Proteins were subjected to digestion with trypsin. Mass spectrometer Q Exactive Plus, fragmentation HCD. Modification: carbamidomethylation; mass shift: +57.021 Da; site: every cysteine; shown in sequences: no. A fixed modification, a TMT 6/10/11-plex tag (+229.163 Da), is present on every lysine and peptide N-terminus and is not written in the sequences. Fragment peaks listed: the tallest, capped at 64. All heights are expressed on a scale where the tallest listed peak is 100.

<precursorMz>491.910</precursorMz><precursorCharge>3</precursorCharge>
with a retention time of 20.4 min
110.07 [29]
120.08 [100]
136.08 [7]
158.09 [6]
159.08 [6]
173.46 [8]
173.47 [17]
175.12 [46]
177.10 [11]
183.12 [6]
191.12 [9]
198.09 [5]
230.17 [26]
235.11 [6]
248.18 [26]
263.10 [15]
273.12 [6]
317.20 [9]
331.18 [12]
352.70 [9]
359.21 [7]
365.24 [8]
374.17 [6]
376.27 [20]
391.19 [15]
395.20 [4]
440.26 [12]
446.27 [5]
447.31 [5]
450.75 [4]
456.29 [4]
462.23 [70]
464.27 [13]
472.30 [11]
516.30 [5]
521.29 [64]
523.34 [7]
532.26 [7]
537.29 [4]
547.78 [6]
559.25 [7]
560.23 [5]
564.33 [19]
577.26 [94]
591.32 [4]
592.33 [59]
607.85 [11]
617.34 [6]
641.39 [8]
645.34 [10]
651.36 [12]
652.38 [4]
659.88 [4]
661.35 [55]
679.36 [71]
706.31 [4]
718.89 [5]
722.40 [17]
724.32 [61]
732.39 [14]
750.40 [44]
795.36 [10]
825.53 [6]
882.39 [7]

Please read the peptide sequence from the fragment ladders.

Charge 3+ and m/z 491.910 put the neutral mass of the precursor at 1472.708 Da.

y ladder, read from the C-terminal end, beginning with water plus a proton (19.018):
y1 175.12: +156.10 = R
y3 391.19: +216.07 = a gap that may be D + T, or E + S (this step gives no order)
y4 462.23: +71.04 = A
y5 577.26: +115.03 = D
y6 724.32: +147.06 = F
y7 795.36: +71.04 = A
y8 882.39: +87.03 = S
Going from the last y ion to the whole peptide (MH+): 591.33 = unidentified residues

From a start of one proton (1.007), the b ions read from the N-terminal end:
b1 317.20: +316.19 = S with the terminal +229.16
b2 464.27: +147.07 = F
b3 521.29: +57.02 = G
b4 592.33: +71.04 = A
b5 679.36: +87.03 = S
b6 750.40: +71.04 = A

From these steps alone: SFGASAFDA[216.07 Da]R.

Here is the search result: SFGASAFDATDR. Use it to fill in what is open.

TD accounts for the 216.07 gap (calc. 216.075).
Its calculated mass is 1472.710 Da, and the precursor gives 1472.708.

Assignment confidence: 99%
Peak labels: immonium F at 120.08, y(1)-NH3+ at 158.09, internal-AS at 159.08, y(1)+ at 175.12, cleaved tag at 230.17, internal-FD-CO at 235.11, internal-FD at 263.10, y(2)-NH3+ at 273.12, b(1)+ at 317.20, y(3)-NH3+ at 374.17, y(3)+ at 391.19, y(4)+ at 462.23, b(2)+ at 464.27, b(3)+ at 521.29, y(5)-H2O+ at 559.25, y(5)-NH3+ at 560.23, a(4)+ at 564.33, y(5)+ at 577.26, b(4)+ at 592.33, a(5)+ at 651.36, b(5)-H2O+ at 661.35, b(5)+ at 679.36, y(6)-H2O+ at 706.31, a(6)+ at 722.40, y(6)+ at 724.32, b(6)-H2O+ at 732.39, b(6)+ at 750.40, y(7)+ at 795.36, y(8)+ at 882.39